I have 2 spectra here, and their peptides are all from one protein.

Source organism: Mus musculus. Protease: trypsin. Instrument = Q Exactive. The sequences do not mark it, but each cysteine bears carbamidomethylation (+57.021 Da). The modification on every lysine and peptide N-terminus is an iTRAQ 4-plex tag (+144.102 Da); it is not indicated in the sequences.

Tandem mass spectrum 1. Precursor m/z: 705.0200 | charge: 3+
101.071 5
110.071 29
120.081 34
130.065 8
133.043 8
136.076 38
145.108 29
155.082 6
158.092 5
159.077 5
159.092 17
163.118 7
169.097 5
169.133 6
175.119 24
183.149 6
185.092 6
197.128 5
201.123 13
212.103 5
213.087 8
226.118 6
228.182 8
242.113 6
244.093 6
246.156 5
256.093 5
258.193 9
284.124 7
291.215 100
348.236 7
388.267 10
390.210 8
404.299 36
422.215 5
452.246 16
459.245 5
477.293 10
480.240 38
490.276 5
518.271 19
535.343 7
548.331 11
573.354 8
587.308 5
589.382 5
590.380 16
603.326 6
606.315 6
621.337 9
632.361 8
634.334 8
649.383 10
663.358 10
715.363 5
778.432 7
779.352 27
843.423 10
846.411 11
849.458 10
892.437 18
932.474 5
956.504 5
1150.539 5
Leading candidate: MGFPSN(deam)IVDSAAENMIK 95%
Fragment assignments: 291.215 (y1), 404.299 (y2), 535.343 (y3), 649.383 (y4), 778.432 (y5), 849.458 (y6), 480.240 (b3), 779.352 (b6), 892.437 (b7), 632.361 (y4-NH3), 452.246 (a3), 120.081 (immonium F), 145.108 (whole tag)

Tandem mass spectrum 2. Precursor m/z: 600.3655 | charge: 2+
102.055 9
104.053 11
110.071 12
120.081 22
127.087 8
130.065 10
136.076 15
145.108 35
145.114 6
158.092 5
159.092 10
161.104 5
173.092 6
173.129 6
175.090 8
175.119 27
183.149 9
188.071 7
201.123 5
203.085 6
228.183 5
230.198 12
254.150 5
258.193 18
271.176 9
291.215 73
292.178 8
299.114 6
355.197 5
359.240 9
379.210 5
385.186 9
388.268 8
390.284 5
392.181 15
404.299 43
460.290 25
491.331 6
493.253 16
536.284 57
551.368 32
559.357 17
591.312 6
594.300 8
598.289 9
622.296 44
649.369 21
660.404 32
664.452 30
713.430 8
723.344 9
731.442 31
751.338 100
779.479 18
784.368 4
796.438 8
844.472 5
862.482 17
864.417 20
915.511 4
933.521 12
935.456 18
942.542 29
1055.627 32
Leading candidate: LYN(deam)LFLK 99%
Fragment assignments: 291.215 (y1), 404.299 (y2), 551.368 (y3), 664.452 (y4), 779.479 (y5), 942.542 (y6), 258.193 (b1), 536.284 (b3), 649.369 (b4), 796.438 (b5), 230.198 (a1), 392.181 (YN(deam)L internal), 120.081 (immonium F), 136.076 (immonium Y), 145.108 (whole tag)

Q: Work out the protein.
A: Succinate--CoA ligase [ADP-forming] subunit beta, mitochondrial (Sucla2, Q9Z2I9).

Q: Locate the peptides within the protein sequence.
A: MGFPSNIVDSAAENMIK (226-242), LYNLFLK (243-249).

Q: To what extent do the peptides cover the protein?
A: 5% of the protein: 24 of 463 residues.